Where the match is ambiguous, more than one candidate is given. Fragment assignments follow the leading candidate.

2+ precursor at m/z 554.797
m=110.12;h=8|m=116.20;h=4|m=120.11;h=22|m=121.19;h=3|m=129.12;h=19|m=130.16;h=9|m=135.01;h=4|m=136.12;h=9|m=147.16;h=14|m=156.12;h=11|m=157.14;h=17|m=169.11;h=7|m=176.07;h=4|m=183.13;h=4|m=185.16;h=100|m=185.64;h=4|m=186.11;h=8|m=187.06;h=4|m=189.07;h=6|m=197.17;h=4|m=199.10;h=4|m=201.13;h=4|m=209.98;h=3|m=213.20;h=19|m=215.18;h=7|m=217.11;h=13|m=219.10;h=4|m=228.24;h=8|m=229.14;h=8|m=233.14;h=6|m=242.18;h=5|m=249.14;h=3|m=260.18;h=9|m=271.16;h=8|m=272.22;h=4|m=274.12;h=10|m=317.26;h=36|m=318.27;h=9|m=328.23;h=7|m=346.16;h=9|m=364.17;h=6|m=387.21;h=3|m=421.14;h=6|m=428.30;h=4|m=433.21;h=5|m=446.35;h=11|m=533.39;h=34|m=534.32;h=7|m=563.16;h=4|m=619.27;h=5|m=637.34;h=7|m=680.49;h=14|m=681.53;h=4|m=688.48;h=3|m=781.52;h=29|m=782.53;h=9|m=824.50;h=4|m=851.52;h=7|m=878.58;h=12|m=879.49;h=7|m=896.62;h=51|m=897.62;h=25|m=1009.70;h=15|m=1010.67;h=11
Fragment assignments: 147.16 -> y1, 260.18 -> y2, 317.26 -> y3, 446.35 -> y4, 533.39 -> y5, 680.49 -> y6, 781.52 -> y7, 896.62 -> y8, 1009.70 -> y9, 213.20 -> b2, 328.23 -> b3, 129.12 -> y1-H2O, 242.18 -> y2-H2O, 428.30 -> y4-H2O, 878.58 -> y8-H2O, 185.16 -> a2, 120.11 -> immonium F, 534.32 -> y5 13C, 681.53 -> y6 13C, 782.53 -> y7 13C, 897.62 -> y8 13C, 1010.67 -> y9 13C
ID: VLDTFSEGLK, 0.99
Modifications: none
Monoisotopic mass: 1107.5812 Da
Backbone bonds with an ion: 9 of 9
Precursor neutral mass: 1107.579 Da

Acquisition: The digesting enzyme was trypsin. Tandem mass spectra were obtained by HCD. Fragment tolerance: 0.5 m/z.